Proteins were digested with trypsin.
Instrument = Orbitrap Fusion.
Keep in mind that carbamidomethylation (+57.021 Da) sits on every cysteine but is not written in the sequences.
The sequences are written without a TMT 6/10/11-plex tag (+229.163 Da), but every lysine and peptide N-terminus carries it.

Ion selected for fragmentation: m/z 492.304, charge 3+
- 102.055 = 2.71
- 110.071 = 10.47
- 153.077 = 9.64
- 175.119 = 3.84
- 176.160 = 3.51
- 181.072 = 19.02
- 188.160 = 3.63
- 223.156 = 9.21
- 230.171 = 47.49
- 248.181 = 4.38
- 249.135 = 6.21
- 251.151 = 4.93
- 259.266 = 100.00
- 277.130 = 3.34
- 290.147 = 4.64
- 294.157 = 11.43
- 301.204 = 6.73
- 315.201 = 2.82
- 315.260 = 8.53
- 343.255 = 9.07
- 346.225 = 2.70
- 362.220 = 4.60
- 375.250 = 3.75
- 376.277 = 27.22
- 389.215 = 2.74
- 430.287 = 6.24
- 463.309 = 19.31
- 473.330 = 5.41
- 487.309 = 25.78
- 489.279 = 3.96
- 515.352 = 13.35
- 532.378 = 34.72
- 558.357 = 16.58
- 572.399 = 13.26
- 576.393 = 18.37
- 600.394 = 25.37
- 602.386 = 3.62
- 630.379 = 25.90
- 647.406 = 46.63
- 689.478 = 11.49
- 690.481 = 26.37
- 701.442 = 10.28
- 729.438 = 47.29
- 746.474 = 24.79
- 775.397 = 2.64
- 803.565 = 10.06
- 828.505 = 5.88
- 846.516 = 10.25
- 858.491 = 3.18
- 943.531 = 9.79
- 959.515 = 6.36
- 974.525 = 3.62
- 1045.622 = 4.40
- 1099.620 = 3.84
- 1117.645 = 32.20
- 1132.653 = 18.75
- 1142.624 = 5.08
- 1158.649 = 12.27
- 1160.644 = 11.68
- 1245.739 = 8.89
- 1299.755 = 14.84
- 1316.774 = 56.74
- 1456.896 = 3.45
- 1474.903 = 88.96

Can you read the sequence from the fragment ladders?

The precursor has m/z 492.304 and charge 3+, which gives a neutral mass of 1473.890 Da.

From a start of water plus a proton (19.018), the y ions read from the C-terminal end:
y1 376.277: +357.259 = K(+229.16)
y2 532.378: +156.101 = R
y3 647.406: +115.028 = possibly D
y4 746.474: +99.068 = V
y 1045.622: +299.148 = a gap, perhaps L/I + W
y 1132.653: +87.031 = S
The whole peptide (MH+) lies 342.24 above the last y ion, matching L/I with the terminal +229.16

b ions: N-terminus first, starting mass one proton (1.007):
b1 343.255: +342.248 = L/I with the terminal +229.16
b2 430.287: +87.032 = S
b3 487.309: +57.022 = G
b4 600.394: +113.085 = L/I
b5 729.438: +129.044 = E
b6 828.505: +99.067 = V
b7 943.531: +115.026 = possibly D
Remaining mass between the last b ion and MH+ - H2O: 513.36 = a gap, perhaps K(+229.16) + R

So far the sequence reads LSGLEV{115.026}RK, with masses in place of the unread parts. L = Leu or Ile.

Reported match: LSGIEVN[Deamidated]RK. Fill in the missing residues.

Gap 115.026 -> N[Deamidated] (115.027)
Total: 1473.892 Da calculated, 1473.890 Da from the precursor.

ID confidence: almost certain, 99%
Fragment matches:
1474.903	prec
230.171	cleaved tag
729.438	b5
647.406	y3
532.378	y2
376.277	y1
630.379	y3-NH3
487.309	b3
600.394	b4
746.474	y4
1132.653	y8
515.352	y2-NH3
572.399	a4
701.442	a5
943.531	b7
343.255	b1
315.260	a1
430.287	b2
828.505	b6
1045.622	y7
858.491	y5-NH3
102.055	imm. E